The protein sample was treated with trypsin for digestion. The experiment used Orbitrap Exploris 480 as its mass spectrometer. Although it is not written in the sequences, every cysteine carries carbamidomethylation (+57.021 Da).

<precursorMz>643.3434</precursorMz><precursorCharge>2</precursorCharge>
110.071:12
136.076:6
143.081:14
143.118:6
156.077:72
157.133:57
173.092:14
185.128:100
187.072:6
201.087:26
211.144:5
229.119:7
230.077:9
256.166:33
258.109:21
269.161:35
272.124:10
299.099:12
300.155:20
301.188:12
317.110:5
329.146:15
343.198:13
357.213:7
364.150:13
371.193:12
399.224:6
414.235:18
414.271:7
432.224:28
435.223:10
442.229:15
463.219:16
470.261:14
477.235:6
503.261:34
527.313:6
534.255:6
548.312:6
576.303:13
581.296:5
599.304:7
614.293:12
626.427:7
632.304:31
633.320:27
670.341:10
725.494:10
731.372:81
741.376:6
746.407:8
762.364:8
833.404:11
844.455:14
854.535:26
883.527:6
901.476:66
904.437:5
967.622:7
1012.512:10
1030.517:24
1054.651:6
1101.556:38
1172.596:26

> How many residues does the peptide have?
Peptide length = 12 residues.

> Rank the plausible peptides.
- IAAEGIVEAYIH [85%]
- IAAEGLVEAYIH [10%]
The I/L forms fit the peaks equally well.

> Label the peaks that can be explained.
185.128: b2, 731.372: y6, 156.077: y1, 901.476: y8, 157.133: a2, 1101.556: y10, 269.161: y2, 503.261: y4, 256.166: b3, 632.304: y5, 432.224: y3, 1172.596: y11, 201.087: int(AE), 1030.517: y9, 258.109: int(AEG), 300.155: int(EGI), 414.235: a5, 463.219: int(VEAY), 442.229: b5, 329.146: int(AAEG), 844.455: y7, 173.092: int(AE-CO), 143.081: int(AA), 364.150: int(EAY), 614.293: y5-H2O, 371.193: int(AEGI), 110.071: imm. H, 272.124: int(AAE), 1012.512: y9-H2O, 229.119: int(VE), 477.235: int(EAYI), 187.072: int(EG), 136.076: imm. Y, 399.224: int(EGIV)